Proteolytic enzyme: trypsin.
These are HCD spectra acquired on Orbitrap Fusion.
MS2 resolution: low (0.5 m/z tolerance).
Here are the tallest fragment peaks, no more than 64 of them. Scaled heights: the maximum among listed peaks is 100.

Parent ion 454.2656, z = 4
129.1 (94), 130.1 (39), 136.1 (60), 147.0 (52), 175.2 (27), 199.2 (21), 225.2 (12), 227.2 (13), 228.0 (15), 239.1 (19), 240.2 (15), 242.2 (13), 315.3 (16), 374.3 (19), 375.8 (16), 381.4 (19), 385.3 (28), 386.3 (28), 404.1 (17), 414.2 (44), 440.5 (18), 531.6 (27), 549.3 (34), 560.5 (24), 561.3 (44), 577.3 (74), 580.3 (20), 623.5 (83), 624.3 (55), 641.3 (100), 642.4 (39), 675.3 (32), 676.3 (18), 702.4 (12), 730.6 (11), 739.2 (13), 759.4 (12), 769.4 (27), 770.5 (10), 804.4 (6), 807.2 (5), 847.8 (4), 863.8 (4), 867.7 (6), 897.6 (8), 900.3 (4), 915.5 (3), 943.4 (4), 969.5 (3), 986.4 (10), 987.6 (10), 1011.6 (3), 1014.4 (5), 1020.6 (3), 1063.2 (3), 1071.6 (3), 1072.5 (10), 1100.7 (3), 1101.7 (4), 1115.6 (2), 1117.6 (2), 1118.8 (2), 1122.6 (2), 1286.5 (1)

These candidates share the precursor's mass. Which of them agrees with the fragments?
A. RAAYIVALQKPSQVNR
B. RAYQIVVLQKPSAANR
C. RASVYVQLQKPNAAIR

C, which is RASVYVQLQKPNAAIR.

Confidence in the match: secure, 99%
Fragment matches: 129.1 is a1 | 136.1 is Y immonium | 175.2 is y1 | 228.0 is b2 | 315.3 is b3 | 385.3 is y7++ | 414.2 is b4 | 549.3 is a5 | 577.3 is b5 | 624.3 is y6-NH3 | 641.3 is y6 | 642.4 is y6 isotope | 769.4 is y7 | 770.5 is y7 isotope | 804.4 is b7 | 897.6 is y8